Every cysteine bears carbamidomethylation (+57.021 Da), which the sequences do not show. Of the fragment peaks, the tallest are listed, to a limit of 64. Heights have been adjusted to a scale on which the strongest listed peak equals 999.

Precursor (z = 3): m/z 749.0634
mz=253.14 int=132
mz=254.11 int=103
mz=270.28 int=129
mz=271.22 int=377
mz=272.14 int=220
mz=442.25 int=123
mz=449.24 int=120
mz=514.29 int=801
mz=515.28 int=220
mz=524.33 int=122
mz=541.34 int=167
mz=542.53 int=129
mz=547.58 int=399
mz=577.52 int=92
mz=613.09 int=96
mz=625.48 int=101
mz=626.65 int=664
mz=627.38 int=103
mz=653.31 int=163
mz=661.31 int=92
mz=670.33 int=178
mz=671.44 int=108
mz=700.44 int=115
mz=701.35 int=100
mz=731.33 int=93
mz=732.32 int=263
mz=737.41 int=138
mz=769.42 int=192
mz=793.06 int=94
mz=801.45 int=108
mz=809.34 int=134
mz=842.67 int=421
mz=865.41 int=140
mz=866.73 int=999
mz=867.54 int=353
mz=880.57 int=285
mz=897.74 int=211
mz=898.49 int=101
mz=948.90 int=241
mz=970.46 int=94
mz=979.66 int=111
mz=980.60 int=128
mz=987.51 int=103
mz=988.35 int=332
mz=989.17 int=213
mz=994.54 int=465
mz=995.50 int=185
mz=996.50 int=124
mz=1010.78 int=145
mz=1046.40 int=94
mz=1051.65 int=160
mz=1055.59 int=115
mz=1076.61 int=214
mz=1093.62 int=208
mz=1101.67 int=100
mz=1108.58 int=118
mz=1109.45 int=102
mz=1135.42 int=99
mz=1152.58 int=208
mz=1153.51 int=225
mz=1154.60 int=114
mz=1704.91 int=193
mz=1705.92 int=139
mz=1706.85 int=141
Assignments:
b2-NH3 253.14
b2 270.28
y4²⁺ 271.22
y2 272.14
y7²⁺ 449.24
b4 514.29
b4 M+1 515.28
y4-NH3 524.33
y4 541.34
y9²⁺ 547.58
b11²⁺ 625.48
y11²⁺ 626.65
b5 661.31
y5 670.33
b6-H2O 700.44
y6 769.42
y14²⁺ 793.06
b7 865.41
y15²⁺ 866.73
y7-NH3 880.57
y17-H2O²⁺ or y8-NH3 979.66
b17²⁺ 987.51
y17²⁺ 988.35
b8 994.54
b8 M+1 995.50
y9-NH3 1076.61
y9 1093.62
b10 1152.58
b15 1704.91
b15 M+1 1705.92
Top hit: LREDFGFEGTPVQVEIRPR
Match confidence: 0.99
Mods: none
Explained intensity: 60%

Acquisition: This sample is of Cutibacterium granulosum DSM 20700 origin. Digestion protease: trypsin. Mass spectrometer Orbitrap Fusion Lumos, fragmentation CID. Expect fragment mass errors of up to 0.5 m/z.